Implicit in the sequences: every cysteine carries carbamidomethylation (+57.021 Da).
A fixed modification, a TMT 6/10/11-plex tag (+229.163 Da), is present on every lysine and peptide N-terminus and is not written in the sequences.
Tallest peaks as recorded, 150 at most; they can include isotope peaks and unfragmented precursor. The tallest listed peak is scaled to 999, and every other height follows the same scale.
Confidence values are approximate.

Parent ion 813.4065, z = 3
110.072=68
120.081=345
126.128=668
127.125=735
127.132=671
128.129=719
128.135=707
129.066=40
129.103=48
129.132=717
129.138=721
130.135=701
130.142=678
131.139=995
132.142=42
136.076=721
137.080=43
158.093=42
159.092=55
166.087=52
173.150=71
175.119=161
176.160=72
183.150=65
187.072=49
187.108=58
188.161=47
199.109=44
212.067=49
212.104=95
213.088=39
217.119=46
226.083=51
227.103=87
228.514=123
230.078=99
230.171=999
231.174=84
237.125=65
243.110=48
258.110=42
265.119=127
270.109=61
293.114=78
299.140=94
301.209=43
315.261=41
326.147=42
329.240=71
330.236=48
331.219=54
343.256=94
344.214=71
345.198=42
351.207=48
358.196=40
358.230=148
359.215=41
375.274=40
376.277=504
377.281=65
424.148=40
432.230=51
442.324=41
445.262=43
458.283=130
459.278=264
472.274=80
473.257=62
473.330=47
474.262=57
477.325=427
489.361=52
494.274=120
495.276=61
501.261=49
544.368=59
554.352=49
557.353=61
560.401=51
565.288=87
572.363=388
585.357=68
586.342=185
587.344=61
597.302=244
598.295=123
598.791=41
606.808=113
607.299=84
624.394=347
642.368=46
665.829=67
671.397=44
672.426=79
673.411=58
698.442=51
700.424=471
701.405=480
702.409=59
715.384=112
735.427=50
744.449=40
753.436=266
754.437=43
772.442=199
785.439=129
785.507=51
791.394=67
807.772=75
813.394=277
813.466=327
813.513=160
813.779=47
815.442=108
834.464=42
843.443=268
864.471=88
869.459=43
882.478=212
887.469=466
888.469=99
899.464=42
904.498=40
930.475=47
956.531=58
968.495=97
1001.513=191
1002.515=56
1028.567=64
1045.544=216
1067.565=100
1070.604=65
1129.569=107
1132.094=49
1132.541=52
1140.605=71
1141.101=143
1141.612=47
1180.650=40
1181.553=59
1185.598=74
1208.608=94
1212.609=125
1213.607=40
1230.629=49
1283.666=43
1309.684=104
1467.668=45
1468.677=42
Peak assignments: y1 = 376.277, y2 = 477.325, y3 = 624.394, y4 = 753.436, y5 = 882.478, y6 = 1045.544, y7 = 1208.608, b1 = 358.230, b2 = 459.278, b3 = 572.363, b4 = 701.405, b5 = 772.442, b6 = 887.469, b7 = 1001.513, b8 = 1129.569, b9 = 1230.629, y4-H2O = 735.427, y5-H2O = 864.471, b3-H2O = 554.352, b6-H2O = 869.459, b9-H2O = 1212.609, a1 = 330.236, a3 = 544.368, a4 = 673.411, a5 = 744.449, int. AD = 187.072, int. DN = 230.078, int. TY-CO = 237.125, int. NQ = 243.110, int. TY = 265.119, int. YE = 293.114, F immonium = 120.081, Y immonium = 136.076, intact tag = 230.171, reporter = 126.128, reporter = 127.125, reporter = 127.132, reporter = 128.129, reporter = 128.135, reporter = 129.132, reporter = 129.138, reporter = 130.135, reporter = 130.142, reporter = 131.139, reporter isotope = 132.142, Y immonium isotope = 137.080, intact tag isotope = 231.174, y1 isotope = 377.281, b4 isotope = 702.409, y4 isotope = 754.437, b6 isotope = 888.469, b7 isotope = 1002.515, b9-H2O isotope = 1213.607
Match: QTLEADNQTYYEEFTK (0.99)
Mods: only the fixed ones
Elemental formula: C103[13C]8H166N22[15N]2O37
Calculated mass: 2437.2055 Da
Species: Saccharomyces cerevisiae
Observed mass: 2437.198 Da
Residues the ladder does not order: none

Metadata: Source species: Saccharomyces cerevisiae. Conditions of this sample: strain: BY4743 (diploid); material: isolated nuclei. Digestion: trypsin. The measurements were made on Q Exactive.